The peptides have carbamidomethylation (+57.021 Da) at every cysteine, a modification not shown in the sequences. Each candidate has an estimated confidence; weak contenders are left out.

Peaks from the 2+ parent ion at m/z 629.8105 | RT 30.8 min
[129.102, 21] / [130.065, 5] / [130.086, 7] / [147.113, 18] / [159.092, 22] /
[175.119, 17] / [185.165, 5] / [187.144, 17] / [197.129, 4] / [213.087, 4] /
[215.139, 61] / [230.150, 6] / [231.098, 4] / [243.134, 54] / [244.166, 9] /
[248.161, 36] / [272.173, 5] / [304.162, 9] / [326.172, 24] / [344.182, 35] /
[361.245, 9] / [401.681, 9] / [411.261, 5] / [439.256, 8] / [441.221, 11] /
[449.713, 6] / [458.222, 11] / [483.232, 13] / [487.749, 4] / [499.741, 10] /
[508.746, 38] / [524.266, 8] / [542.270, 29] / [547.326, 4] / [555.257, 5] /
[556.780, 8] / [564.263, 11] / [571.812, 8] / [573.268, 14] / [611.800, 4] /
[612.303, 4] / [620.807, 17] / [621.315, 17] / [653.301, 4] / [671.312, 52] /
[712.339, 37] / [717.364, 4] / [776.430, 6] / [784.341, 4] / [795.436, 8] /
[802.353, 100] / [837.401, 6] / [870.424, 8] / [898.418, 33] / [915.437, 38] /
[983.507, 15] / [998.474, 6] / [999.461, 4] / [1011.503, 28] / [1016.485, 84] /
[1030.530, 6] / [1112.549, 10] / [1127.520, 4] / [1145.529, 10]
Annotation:
175.119 → y1 +R
304.162 → y2 +E
441.221 → y3 +H
542.270 → y4 +T
671.312 → y5 +E
802.353 → y6 +M
401.681 → y6^2
915.437 → y7 +L
458.222 → y7^2
1016.485 → y8 +T
508.746 → y8^2
1145.529 → y9 +E
573.268 → y9^2
243.134 → b2 +LE
344.182 → b3 +T
653.301 → y5-H2O
784.341 → y6-H2O
898.418 → y7-NH3
449.713 → y7-NH3^2
998.474 → y8-H2O
999.461 → y8-NH3
499.741 → y8-H2O^2
1127.520 → y9-H2O
564.263 → y9-H2O^2
326.172 → b3-H2O
439.256 → b4-H2O
215.139 → a2
620.807 → precursor-H2O^2
213.087 → int. ET-H2O
231.098 → int. ET
Putative IDs:
  LETLMETHER: high
Chemical formula: C52H87N15O19S
Theoretical neutral mass: 1257.6023 Da
Share of listed intensity explained: 66%
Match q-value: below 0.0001
Precursor neutral mass: 1257.606 Da
Order not fixed by the main ion series: none

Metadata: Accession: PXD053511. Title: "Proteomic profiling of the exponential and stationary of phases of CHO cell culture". The sample was obtained from Cricetulus griseus. The sample: strain: CHO-K1GS (non-antibody producing); material: cell pellet; medium: CD FortiCHO with 4 mM L-glutamine; treatment: cycloheximide before harvest; dose: 100 µg/ml for 5 min; time: 96 h (exponential phase). Peptides were produced with trypsin as the protease. Instrument: Orbitrap Eclipse (fragmentation by HCD).